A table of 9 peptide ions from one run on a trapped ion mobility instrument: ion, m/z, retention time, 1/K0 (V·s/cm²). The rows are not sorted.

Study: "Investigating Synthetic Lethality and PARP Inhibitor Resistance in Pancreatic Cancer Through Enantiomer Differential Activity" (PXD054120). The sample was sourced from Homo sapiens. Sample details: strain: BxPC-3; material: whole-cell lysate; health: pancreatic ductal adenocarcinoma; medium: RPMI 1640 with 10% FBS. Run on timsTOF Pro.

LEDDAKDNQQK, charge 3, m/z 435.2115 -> 1/K0 0.746, RT 9.9 min
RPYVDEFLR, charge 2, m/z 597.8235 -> 1/K0 0.919, RT 29.9 min
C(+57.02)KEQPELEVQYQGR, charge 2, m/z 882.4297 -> 1/K0 1.087, RT 22.5 min
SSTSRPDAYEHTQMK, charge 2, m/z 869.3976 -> 1/K0 1.065, RT 13.9 min
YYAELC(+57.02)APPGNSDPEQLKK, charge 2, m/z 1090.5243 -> 1/K0 1.212, RT 28.1 min
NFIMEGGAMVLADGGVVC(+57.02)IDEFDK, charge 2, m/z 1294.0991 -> 1/K0 1.319, RT 58.8 min
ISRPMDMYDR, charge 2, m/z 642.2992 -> 1/K0 0.943, RT 21.7 min
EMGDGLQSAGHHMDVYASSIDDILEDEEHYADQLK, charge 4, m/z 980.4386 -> 1/K0 1.144, RT 51.3 min
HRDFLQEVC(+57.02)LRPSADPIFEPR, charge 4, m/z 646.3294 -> 1/K0 0.962, RT 39.1 min